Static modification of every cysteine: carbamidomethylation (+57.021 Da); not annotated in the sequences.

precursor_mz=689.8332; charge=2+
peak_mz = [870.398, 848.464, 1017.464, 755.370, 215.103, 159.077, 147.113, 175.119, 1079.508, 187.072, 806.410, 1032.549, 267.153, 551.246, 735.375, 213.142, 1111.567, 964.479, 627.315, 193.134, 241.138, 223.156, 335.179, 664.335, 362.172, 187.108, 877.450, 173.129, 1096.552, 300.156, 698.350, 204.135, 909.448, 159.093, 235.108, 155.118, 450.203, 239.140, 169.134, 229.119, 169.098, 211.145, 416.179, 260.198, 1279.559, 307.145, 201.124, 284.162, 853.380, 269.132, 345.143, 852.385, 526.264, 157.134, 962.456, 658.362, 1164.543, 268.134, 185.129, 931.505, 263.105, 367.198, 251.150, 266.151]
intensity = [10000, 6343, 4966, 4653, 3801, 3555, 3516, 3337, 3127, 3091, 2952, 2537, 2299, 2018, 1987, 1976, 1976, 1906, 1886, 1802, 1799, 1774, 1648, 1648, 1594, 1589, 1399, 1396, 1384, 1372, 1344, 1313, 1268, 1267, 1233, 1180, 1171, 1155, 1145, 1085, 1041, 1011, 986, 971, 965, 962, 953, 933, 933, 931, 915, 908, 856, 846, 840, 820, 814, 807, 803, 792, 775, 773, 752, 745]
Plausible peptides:
  DAIDSAAALTDMGK, probability 99%
Calculated mass: 1377.6446 Da
Precursor error: +5.3 ppm
Bond coverage: 12 of 13
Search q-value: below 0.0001
Observed mass: 1377.652 Da
Assignments: 147.11 (y1) | 204.14 (y2) | 335.18 (y3) | 450.20 (y4) | 551.25 (y5) | 664.34 (y6) | 735.38 (y7) | 806.41 (y8) | 877.45 (y9) | 964.48 (y10) | 1079.51 (y11) | 187.07 (b2) | 300.16 (b3) | 187.11 (y2-NH3) | 159.08 (a2) | 345.14 (internal DSAA)

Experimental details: Sample origin: Bombyx mori. The sample: material: whole animal; time: pupa, day 3 post-pupation; stage: pupa. The proteins had been digested by trypsin. Peptides were fragmented with HCD and the spectra were recorded on Orbitrap Exploris 480.